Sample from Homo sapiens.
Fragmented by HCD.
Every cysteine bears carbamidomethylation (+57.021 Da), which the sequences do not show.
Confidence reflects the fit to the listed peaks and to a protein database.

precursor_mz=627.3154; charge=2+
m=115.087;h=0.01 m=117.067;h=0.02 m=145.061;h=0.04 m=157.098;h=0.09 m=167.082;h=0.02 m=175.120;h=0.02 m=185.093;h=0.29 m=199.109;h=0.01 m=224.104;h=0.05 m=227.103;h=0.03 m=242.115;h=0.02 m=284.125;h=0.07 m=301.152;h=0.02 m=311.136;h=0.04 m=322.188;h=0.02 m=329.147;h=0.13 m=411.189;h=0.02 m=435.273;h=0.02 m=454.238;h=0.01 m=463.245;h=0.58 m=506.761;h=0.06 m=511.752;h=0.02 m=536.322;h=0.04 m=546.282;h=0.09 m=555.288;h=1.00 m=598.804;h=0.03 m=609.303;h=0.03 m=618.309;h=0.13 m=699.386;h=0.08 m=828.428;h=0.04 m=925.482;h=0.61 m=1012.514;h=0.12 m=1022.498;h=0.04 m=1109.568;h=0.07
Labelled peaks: 555.288 y(9)(2+), 925.482 y(7), 463.245 y(7)(2+), 185.093 internal SP, 618.309 prec-H2O(2+), 329.147 b(4), 1012.514 y(8), 157.098 internal SP-CO, 546.282 y(9)-H2O(2+), 699.386 y(5), 1109.568 y(9), 506.761 y(8)(2+), 224.104 b(3)-H2O, 311.136 b(4)-H2O, 536.322 y(4), 828.428 y(6), 145.061 b(2), 227.103 internal PE, 598.804 y(10)(2+), 242.115 b(3), 167.082 internal SP-H2O, 117.067 a(2), 175.120 y(1), 322.188 y(2), 435.273 y(3), 301.152 a(4), 411.189 internal PSPE, 199.109 internal PE-CO, 454.238 y(7)-H2O(2+)
Candidates:
1. GSPSPEYTLFR (confidence 0.99)
Chemical formula: C57H84N14O18
Calculated mass: 1252.6088 Da
Precursor mass error: +5.9 ppm
Bond coverage: 10 of 10
Protein: Basal cell adhesion molecule (BCAM, P50895)
Species: Homo sapiens
Observed mass: 1252.616 Da